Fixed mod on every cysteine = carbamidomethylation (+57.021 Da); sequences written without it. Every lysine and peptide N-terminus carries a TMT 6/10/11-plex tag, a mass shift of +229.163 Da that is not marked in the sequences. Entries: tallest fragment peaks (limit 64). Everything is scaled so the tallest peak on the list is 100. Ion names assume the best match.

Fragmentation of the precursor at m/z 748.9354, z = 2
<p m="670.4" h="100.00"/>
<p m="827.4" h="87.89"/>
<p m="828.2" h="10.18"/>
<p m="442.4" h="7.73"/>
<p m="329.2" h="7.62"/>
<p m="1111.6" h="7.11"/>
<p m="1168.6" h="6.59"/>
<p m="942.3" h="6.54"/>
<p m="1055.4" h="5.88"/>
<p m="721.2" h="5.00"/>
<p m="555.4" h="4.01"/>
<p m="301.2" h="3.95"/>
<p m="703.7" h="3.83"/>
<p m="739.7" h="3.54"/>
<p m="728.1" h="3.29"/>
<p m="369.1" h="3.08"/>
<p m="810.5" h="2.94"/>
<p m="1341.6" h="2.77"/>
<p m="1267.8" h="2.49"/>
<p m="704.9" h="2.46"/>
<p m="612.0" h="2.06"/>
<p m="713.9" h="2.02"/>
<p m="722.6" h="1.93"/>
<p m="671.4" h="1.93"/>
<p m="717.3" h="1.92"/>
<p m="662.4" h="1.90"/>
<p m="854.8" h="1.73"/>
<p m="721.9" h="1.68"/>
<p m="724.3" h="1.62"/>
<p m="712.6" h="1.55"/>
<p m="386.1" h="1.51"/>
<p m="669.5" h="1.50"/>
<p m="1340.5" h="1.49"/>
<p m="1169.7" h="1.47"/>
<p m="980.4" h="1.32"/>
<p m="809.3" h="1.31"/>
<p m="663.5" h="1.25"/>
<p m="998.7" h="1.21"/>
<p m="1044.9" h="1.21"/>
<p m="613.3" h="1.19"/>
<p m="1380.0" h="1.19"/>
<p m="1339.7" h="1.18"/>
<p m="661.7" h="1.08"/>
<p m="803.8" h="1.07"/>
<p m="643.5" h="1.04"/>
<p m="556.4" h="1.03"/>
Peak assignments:
ion	m/z
y8	827.4
y9 +D	942.3
y10 +I	1055.4
y11 +L	1168.6
b1 +V	329.2
b2 +L	442.4
b3 +I	555.4
b4 +D	670.4
b9	1111.6
y3-NH3	369.1
y8-NH3	810.5
a1	301.2
b4 isotope	671.4
y11 isotope	1169.7
ID: VLIDPSSGLPNR - 0.99
Chemical formula: C63[13C]4H114N17[15N]O20 | Matched intensity: 78% | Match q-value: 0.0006 | Source protein: Proteasome inhibitor PI31 subunit (Psmf1, Q8BHL8) | Position in protein: 220-231 | Measured neutral mass: 1495.856 Da | Stretches of unproven order: P5-L9, P10-R12

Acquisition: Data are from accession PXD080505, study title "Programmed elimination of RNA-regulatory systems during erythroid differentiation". Species in the dataset: Homo sapiens and Mus musculus. Sample details: material: sorted blood reticulocytes; method: TMT multiplexed, SPS-MS3 with FAIMS; fraction: BPRP fraction 10. The peptides result from digestion with trypsin. Precursors were fragmented using CID. Fragments were measured at unit resolution, so match them within 0.5 m/z.